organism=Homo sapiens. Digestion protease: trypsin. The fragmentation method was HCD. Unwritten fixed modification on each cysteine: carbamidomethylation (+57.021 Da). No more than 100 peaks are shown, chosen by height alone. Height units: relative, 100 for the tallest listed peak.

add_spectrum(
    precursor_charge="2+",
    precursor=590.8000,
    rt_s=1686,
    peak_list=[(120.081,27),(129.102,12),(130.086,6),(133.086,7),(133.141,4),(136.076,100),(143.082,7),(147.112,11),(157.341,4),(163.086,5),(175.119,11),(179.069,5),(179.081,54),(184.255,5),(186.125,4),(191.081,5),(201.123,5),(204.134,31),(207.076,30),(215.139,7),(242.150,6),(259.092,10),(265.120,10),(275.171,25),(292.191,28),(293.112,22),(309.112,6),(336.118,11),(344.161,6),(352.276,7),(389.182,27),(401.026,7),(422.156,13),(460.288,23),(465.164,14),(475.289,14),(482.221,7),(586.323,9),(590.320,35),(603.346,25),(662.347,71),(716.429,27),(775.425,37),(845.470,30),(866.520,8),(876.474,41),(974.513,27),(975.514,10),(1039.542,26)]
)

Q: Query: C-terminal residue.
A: Lysine (K).

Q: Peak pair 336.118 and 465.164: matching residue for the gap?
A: The match is glutamate (E): gap 129.046, residue mass 129.043.

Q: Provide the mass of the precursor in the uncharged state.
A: 1179.585 Da, i.e. (m/z − 1.00728) × 2.

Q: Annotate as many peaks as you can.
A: 147.112 y1 +K, 204.134 y2 +G, 275.171 y3 +A, 475.289 y5 +VT, 603.346 y6 +Q, 716.429 y7 +L, 845.470 y8 +E, 974.513 y9 +E, 207.076 b1 +[Carbamyl]-Y, 336.118 b2 +E, 465.164 b3 +E, 129.102 y1-H2O, 130.086 y1-NH3, 186.125 y2-H2O, 586.323 y6-NH3, 179.081 a1, 201.123 internal VT, 242.150 internal LQ, 259.092 internal EE, 136.076 imm(Y), 975.514 y9 isotope

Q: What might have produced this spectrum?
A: [Carbamyl]-YEELQVTAGK - confident, 99%

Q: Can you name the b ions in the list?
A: b1, b2 and b3.

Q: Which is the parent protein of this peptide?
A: Keratin, type II cytoskeletal 79 (KRT79, Q5XKE5), residues 341 to 350.